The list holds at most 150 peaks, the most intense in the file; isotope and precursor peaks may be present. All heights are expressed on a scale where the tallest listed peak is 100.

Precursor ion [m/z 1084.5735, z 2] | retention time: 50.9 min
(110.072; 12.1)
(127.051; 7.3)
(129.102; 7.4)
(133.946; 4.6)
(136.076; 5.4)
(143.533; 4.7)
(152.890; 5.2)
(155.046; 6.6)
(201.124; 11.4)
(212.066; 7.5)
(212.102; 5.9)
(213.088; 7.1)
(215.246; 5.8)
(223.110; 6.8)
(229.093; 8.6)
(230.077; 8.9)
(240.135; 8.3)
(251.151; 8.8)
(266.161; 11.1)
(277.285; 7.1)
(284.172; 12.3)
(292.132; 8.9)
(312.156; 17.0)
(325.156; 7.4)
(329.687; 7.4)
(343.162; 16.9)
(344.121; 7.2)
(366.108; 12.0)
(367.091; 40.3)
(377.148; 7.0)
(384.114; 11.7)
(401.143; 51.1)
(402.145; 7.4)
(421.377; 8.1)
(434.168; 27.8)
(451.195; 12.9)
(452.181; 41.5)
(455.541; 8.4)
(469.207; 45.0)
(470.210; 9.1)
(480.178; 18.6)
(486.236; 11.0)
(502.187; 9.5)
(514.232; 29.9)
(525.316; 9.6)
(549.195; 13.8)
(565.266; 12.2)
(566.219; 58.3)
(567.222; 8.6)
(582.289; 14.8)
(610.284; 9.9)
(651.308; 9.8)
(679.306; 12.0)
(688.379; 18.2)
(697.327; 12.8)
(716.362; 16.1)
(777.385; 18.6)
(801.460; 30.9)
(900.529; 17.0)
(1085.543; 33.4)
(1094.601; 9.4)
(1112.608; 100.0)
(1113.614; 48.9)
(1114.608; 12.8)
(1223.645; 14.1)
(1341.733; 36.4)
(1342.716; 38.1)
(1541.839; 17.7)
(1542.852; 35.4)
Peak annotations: 284.172 is y2, 525.316 is y4, 688.379 is y5, 801.460 is y6, 900.529 is y7, 1112.608 is y9, 1341.733 is y11, 1541.839 is y13, 401.143 is b4, 514.232 is b5, 129.102 is y1-H2O, 266.161 is y2-H2O, 1094.601 is y9-H2O, 1223.645 is y10-NH3, 155.046 is b2-NH3, 384.114 is b4-NH3, 610.284 is b6-NH3, 697.327 is b7-NH3, 312.156 is int PDV, 343.162 is int NDI, 344.121 is int NND, 716.362 is int PDVIYQ, 110.072 is imm. H, 136.076 is imm. Y, 402.145 is b4 iso1, 1113.614 is y9 iso1, 1114.608 is y9 iso2
Leading candidate: GNNDILSITQPDVIYQIHK
Certainty: confident, 99%
Modified residues: none | Calculated mass: 2167.1273 Da | Precursor error: +2.4 ppm | Matched intensity: 46% | Bond coverage: 10 of 18 | Protein: Methionine synthase (MTR, Q99707) | Protein positions: 65-83 | Species: Homo sapiens | Order not shown by the fragments: G1-D4, S7-I8, T9-Q10, P11-D12, Q16-I17, H18-K19

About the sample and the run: The sample analysed here came from Homo sapiens. enzyme=trypsin. The fragmentation method was HCD.